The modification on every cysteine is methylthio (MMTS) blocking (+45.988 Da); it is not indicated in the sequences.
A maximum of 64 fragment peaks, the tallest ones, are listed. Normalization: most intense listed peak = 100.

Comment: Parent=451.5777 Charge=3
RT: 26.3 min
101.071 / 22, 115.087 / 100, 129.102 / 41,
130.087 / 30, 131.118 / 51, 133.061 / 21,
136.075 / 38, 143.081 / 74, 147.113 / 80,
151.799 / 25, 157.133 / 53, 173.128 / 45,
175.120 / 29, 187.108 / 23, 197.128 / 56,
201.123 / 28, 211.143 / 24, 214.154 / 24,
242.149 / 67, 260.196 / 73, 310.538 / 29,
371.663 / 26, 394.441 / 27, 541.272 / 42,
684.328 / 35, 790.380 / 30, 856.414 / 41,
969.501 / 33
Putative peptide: AALQLATDGHDIK
Probability correct: 99%
Modifications: none
Calculated monoisotopic mass: 1351.7096 Da
Mass error: +1.2 ppm
Bonds covered: 6 of 12
Assigned peaks:
101.071 / 22 = imm Q, 115.087 / 100 = a2, 129.102 / 41 = y1-18,
130.087 / 30 = y1-17, 131.118 / 51 = ?, 133.061 / 21 = ?,
136.075 / 38 = ?, 143.081 / 74 = b2, 147.113 / 80 = y1,
151.799 / 25 = ?, 157.133 / 53 = ?, 173.128 / 45 = ?,
175.120 / 29 = ?, 187.108 / 23 = ?, 197.128 / 56 = ?,
201.123 / 28 = ?, 211.143 / 24 = ?, 214.154 / 24 = ?,
242.149 / 67 = ?, 260.196 / 73 = y2, 310.538 / 29 = ?,
371.663 / 26 = ?, 394.441 / 27 = ?, 541.272 / 42 = ?,
684.328 / 35 = y6, 790.380 / 30 = ?, 856.414 / 41 = y8,
969.501 / 33 = y9

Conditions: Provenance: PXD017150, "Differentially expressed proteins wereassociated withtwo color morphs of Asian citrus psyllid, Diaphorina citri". Sampled organism(s): Diaphorina citri. Whole psyllids cryoground, TCA/acetone precipitation, urea/TEAB resuspension, DTT reduction, MMTS alkylation, trypsin digestion, MCX SPE cleanup; LC-MS/MS on a Q Exactive. Proteins were subjected to digestion with trypsin. Measurements were performed with Q Exactive as the instrument.